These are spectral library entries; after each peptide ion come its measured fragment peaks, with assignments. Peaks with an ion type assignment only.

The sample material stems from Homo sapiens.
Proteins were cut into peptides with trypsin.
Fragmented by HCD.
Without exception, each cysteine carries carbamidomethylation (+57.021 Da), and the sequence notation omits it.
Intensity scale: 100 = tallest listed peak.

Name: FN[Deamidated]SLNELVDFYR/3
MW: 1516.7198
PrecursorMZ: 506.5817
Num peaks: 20
102.055 5 Imm-E
120.081 100 Imm-F
136.076 7 Imm-Y
173.129 10 internal-SL-CO
201.124 4 internal-SL
203.065 3 internal-N[Deamidated]S
228.134 4 internal-LN
243.129 5 y3^2
244.093 7 internal-NE
263.102 4 b2
350.176 4 y5^2
357.178 5 internal-LNE
485.250 22 y3
528.257 3 y8^2
600.277 28 y4
699.346 25 y5
706.302 5 b6
812.429 13 y6
941.472 5 y7
1055.515 6 y8
Estimated confidence: 98%

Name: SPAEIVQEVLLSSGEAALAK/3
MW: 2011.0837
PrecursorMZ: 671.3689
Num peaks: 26
101.071 21 Imm-Q
102.056 41 Imm-E
129.103 49 y1-H2O
130.086 20 y1-NH3
147.113 37 y1
201.123 25 y2-NH3
218.150 33 y2
256.165 19 internal-AAL
258.108 39 internal-QE
298.140 33 internal-PAE
331.235 29 y3
357.176 22 a4
385.171 51 b4
402.271 24 y4
411.225 34 internal-PAEI
470.262 19 a5
473.305 27 y5
498.256 60 b5
597.323 52 b6
659.370 48 y7
725.383 42 b7
746.402 49 y8
833.437 98 y9
854.427 100 b8
946.524 35 y10
953.497 45 b9
Estimated confidence: 98%

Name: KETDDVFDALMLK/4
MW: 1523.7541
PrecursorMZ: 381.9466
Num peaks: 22
120.081 77 Imm-F
129.103 10 y1-H2O
130.087 6 y1-NH3
147.113 13 y1
217.138 5 internal-LM-CO
235.108 6 internal-FD-CO
245.132 5 internal-LM
260.199 41 y2
263.103 40 internal-FD
295.131 5 b5^2
300.154 8 internal-DAL
334.141 9 internal-FDA
391.238 52 y3
419.230 12 y7^2
474.220 25 b4
504.326 13 y4
571.240 11 b5-H2O
575.364 39 y5
589.249 100 b5
688.316 23 b6
690.388 40 y6
950.421 12 b8
Estimated confidence: 99%

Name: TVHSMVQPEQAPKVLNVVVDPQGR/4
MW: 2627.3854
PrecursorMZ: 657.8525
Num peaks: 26
199.108 5 internal-PE-CO
227.103 8 internal-PE
229.130 10 y4^2
338.181 6 b3
355.162 5 internal-QPE
457.253 100 y4
552.348 5 internal-PKVLN
556.258 7 b5
572.279 22 y5
651.420 8 internal-PKVLNV
655.323 18 b6
671.349 50 y6
710.920 5 y13^2
711.419 6 y13^2 iso1
766.906 4 b14^2
770.419 16 y7
783.383 30 b7
810.466 5 y15^2
823.443 7 b15^2
880.463 15 b16^2
880.963 20 b16^2 iso1
921.486 6 b17-NH3^2
930.000 10 b17^2
930.497 16 b17^2 iso1
1137.539 6 b10
1208.572 13 b11
Estimated confidence: 99%

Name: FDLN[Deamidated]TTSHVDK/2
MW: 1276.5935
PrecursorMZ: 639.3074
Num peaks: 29
110.072 10 Imm-H
120.082 94 Imm-F
129.103 12 y1-H2O
130.087 10 y1-NH3
147.113 14 y1
201.124 21 internal-DL-CO
225.099 11 internal-SH
229.119 8 internal-DL
235.109 55 a2
237.136 12 internal-HV
262.141 27 y2
263.104 87 b2
324.167 10 internal-SHV
326.147 11 internal-TSH
361.209 12 y3
425.218 9 internal-TSHV
427.195 9 internal-TTSH
439.194 8 internal-SHVD
498.270 28 y4
508.259 14 y9^2
585.303 21 y5
686.349 43 y6
769.389 8 y7-H2O
787.399 52 y7
884.418 21 y8-H2O
902.427 100 y8
997.498 12 y9-H2O
1015.510 29 y9
1130.543 9 y10
Estimated confidence: 99%